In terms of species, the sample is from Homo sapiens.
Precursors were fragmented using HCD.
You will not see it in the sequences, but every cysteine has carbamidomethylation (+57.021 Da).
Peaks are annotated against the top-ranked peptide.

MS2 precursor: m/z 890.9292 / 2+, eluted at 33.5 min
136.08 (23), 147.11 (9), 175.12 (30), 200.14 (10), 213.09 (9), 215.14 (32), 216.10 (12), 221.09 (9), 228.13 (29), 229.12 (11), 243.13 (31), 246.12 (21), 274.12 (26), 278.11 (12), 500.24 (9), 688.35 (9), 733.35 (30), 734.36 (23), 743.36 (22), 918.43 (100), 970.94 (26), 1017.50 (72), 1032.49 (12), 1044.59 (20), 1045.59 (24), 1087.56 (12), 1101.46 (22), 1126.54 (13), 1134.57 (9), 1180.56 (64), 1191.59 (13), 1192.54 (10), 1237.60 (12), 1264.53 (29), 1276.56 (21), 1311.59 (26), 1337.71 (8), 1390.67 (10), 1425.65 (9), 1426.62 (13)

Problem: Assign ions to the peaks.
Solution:
mz,ion
175.12,y1
733.35,y6
918.43,y8
1017.50,y9
1180.56,y10
1311.59,y11
1425.65,y12
243.13,b2
215.14,a2
200.14,internal IN-CO
216.10,internal QS
228.13,internal IN
136.08,imm(Y)

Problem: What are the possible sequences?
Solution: {"ELINMYVGQSEENVR": "confident, 99%"}